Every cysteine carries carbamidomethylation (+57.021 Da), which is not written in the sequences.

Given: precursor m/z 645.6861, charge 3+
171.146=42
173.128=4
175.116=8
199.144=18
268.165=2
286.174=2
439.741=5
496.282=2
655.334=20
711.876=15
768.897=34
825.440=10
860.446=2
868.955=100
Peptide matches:
* VVSLNLNSSGYPRPYLR | good, 90%
PTMs: none
Calculated monoisotopic mass: 1934.0374 Da
Precursor mass error: -0.5 ppm
Protein's organism: Pseudomonas putida
Order not fixed by the main ion series: N7-L16
Annotation: 175.116 -> y1 | 199.144 -> b2 | 268.165 -> b3-H2O | 286.174 -> b3 | 655.334 -> y11^2 | 711.876 -> y12^2 | 768.897 -> y13^2 | 825.440 -> y14^2 | 860.446 -> y15-NH3^2 | 868.955 -> y15^2

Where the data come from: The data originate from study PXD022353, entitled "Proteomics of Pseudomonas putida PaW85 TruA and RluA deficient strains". Derived from Pseudomonas putida KT2440. Sample details: strain: PaW85 (KT2440 isogenic); material: whole cells; genotype: wild type; medium: M9 glucose + casamino acids; time: mid-log phase. The peptides result from digestion with trypsin. MS/MS acquired on LTQ Orbitrap XL.